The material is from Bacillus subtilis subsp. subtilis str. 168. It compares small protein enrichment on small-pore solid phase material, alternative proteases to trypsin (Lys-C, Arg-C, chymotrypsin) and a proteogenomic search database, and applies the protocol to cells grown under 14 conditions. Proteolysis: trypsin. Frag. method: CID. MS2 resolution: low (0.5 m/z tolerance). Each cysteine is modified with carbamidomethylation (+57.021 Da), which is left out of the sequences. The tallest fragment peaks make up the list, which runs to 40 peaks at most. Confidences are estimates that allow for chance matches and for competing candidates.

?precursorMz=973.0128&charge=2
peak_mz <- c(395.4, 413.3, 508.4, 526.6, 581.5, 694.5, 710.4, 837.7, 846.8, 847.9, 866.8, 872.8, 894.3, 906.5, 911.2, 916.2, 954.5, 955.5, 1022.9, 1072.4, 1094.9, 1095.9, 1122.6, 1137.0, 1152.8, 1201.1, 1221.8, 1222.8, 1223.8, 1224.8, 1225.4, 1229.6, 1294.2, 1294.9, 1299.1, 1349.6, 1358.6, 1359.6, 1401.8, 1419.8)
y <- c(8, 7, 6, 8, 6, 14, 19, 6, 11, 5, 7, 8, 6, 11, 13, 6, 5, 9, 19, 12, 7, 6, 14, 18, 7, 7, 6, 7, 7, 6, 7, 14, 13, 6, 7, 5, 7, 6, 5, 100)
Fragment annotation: [(906.5, "y8"), (1122.6, "y10 +DT"), (1419.8, "y13 +PSI"), (413.3, "b4"), (526.6, "b5 +I"), (1401.8, "y13-H2O"), (395.4, "b4-H2O"), (508.4, "b5-H2O"), (710.4, "b7 or y13++")]
ID: IISVIPSIDTGVCDAQTR (confidence 80%)